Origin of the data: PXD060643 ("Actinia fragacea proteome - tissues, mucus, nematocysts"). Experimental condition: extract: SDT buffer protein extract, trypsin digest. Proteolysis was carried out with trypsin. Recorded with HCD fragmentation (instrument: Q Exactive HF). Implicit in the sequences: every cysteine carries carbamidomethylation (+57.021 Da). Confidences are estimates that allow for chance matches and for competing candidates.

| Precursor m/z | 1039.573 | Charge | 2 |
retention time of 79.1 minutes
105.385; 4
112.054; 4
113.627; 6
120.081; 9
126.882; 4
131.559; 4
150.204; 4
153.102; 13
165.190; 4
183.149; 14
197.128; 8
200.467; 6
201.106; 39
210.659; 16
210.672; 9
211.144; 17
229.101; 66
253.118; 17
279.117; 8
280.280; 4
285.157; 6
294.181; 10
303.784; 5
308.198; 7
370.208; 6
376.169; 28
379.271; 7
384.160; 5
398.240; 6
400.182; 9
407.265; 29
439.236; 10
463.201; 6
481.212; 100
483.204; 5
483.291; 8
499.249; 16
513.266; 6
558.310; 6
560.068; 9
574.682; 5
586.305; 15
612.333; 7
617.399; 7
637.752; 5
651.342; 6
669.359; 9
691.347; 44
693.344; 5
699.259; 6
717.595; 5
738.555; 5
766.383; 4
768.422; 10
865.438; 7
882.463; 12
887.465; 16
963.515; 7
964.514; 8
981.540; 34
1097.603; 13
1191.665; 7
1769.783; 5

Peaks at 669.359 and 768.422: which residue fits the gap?
Gap: 99.063 | Match: valine (V) | Residue mass: 99.068

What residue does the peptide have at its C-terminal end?
S, that is, serine.

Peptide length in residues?
20 residues long.

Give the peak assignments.
120.081 imm(F), 183.149 PI-CO internal, 197.128 VP internal, 201.106 PM-CO internal, 211.144 PI internal, 229.101 PM internal, 253.118 y2, 279.117 MF internal, 285.157 VGQ internal, 294.181 PVP internal, 308.198 PIP internal, 370.208 GVNV internal, 376.169 PMF internal, 384.160 y3, 398.240 VGQI internal, 400.182 DVGQ internal, 407.265 VPIP internal, 439.236 PLPM internal, 463.201 y4-H2O, 481.212 y4, 499.249 b5, 586.305 PLPMF internal, 612.333 b6, 617.399 PIPVPL internal, 651.342 b7-H2O, 669.359 b7, 691.347 y6, 768.422 b8, 865.438 b9-NH3, 882.463 b9, 887.465 y8, 963.515 b10-H2O, 964.514 b10-NH3, 981.540 b10, 1097.603 y10, 1191.665 b12

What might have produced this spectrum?
VDVGQIGVNVPIPVPLPMFS [99%]

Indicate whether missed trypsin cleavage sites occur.
Missed cleavages: none.